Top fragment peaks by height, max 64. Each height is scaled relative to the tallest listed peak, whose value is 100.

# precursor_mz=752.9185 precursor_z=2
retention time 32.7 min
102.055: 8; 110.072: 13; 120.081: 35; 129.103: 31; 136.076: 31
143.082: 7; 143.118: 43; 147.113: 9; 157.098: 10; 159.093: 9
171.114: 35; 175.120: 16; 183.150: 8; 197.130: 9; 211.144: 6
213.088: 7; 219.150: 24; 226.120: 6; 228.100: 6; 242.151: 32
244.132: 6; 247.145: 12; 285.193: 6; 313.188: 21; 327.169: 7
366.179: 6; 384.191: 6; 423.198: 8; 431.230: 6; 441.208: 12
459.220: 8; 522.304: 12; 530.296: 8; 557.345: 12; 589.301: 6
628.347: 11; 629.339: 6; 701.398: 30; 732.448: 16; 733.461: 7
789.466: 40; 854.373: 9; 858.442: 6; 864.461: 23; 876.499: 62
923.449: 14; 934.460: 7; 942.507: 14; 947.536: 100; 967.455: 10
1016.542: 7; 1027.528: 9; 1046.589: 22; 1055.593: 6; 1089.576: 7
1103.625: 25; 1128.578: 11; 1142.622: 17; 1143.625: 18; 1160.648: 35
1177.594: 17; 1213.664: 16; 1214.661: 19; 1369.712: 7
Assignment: VGSTGGVASGPISFLR
Conf.: near certain
Competing matches: -
Elemental formula: C66H109N19O21; Calculated mass: 1503.8045 Da; Intensity explained: 52%; Cleavages seen: 11 of 15; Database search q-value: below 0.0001; From protein: Vitamin B12-dependent ribonucleotide reductase (DVU_3379, Q725P5); Species: Nitratidesulfovibrio vulgaris
Fragment assignments:
175.12,y1
522.30,y4
732.45,y6
789.47,y7
876.50,y8
947.54,y9
1103.63,y11
1160.65,y12
157.10,b2
244.13,b3
459.22,b6
1143.63,y12-NH3
226.12,b3-H2O
327.17,b4-H2O
384.19,b5-H2O
441.21,b6-H2O
129.10,a2
431.23,a6
143.12,internal-VA-CO
171.11,internal-VA
183.15,internal-PI-CO
211.14,internal-PI
120.08,imm F

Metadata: Species in the dataset: Nitratidesulfovibrio vulgaris str. Hildenborough and Methanococcus maripaludis S2. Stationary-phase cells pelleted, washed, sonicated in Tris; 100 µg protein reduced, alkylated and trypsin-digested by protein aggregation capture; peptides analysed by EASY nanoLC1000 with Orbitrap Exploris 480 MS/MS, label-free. Conditions of this sample: material: whole cells; medium: CCMA medium, anaerobic, 37 °C; time: stationary phase. Protease used: trypsin. Run on Orbitrap Exploris 480, fragmented with HCD.